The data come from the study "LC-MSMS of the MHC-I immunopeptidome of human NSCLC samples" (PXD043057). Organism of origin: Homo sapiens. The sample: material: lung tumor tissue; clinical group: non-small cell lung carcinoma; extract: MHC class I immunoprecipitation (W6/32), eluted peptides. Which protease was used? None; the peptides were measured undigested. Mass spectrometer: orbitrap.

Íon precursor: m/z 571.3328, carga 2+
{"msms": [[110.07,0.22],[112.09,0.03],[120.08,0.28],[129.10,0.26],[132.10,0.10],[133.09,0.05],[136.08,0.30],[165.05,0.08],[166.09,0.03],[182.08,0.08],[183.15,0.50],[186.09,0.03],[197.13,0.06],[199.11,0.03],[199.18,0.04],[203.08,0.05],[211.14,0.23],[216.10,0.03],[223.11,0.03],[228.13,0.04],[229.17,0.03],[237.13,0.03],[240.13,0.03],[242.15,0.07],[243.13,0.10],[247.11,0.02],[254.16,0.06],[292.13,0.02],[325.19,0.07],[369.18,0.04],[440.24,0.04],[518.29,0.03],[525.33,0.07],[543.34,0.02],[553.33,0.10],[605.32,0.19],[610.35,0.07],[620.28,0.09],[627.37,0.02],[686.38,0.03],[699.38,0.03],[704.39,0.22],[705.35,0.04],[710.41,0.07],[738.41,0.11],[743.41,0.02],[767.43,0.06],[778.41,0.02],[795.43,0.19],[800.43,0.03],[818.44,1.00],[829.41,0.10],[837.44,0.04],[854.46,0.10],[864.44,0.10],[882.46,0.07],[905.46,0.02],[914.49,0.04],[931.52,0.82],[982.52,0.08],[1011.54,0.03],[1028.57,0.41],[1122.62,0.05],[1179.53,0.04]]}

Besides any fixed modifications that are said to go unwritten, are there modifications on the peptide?
Modifications to report: none.

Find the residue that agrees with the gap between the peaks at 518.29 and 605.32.
For a gap of 87.03, the match is serine (S), with residue mass 87.03.

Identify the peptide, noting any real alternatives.
LPLNVSRETL, 0.99

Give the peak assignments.
112.09: imm R-NH3; 132.10: y1; 183.15: a2; 211.14: b2; 228.13: internal-LN; 325.19: internal-PLN; 518.29: y4; 605.32: y5; 686.38: y6-H2O; 704.39: y6; 800.43: y7-H2O; 818.44: y7; 914.49: y8-NH3; 931.52: y8; 1011.54: y9-NH3; 1028.57: y9